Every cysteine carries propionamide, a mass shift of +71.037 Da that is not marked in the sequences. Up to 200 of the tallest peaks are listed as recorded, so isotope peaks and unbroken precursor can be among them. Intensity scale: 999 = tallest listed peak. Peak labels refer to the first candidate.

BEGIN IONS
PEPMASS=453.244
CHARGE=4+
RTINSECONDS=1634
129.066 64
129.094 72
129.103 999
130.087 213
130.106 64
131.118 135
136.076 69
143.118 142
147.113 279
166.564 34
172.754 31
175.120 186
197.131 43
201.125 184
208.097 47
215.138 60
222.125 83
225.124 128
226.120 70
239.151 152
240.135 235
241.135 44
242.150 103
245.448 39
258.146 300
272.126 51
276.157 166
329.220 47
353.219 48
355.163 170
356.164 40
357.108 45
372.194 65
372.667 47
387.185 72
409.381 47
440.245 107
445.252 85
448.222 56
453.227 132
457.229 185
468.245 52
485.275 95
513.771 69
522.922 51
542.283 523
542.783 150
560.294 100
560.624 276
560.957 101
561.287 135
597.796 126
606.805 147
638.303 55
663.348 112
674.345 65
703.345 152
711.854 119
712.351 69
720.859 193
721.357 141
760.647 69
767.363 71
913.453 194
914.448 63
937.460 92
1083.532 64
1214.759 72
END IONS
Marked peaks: {"147.113": "y(1) +K", "276.157": "y(2) +E", "913.453": "y(7)", "457.229": "y(7)^2", "513.771": "y(8)^2 +L", "542.283": "y(9)^2 +G", "606.805": "y(10)^2 +E", "663.348": "y(11)^2 +L", "720.859": "y(12)^2 +D", "242.150": "b(2) +LQ", "485.275": "b(4) +KD", "129.103": "y(1)-H2O", "130.087": "y(1)-NH3", "258.146": "y(2)-H2O", "387.185": "y(3)-H2O", "448.222": "y(7)-H2O^2", "597.796": "y(10)-H2O^2", "711.854": "y(12)-H2O^2", "225.124": "b(2)-NH3", "353.219": "b(3)-NH3", "468.245": "b(4)-NH3", "201.125": "int(LS)", "130.106": "y(1)-H2O 13C", "542.783": "y(9)^2 13C", "712.351": "y(12)-H2O^2 13C", "721.357": "y(12)^2 13C"}
Assignment: LQKDLEGLSQRHEEK [0.99]
Chemical formula: C76H128N24O27
Bonds covered: 9 of 14
Protein's organism: Homo sapiens

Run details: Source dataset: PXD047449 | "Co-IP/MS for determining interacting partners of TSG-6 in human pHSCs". Sample organism: Homo sapiens. Conditions of this sample: material: primary hepatic stellate cells; treatment: vehicle (PBS); time: 2 h; extract: anti-His tag co-immunoprecipitation. The digesting enzyme was trypsin. Fragmentation by HCD; spectra measured on Orbitrap Fusion.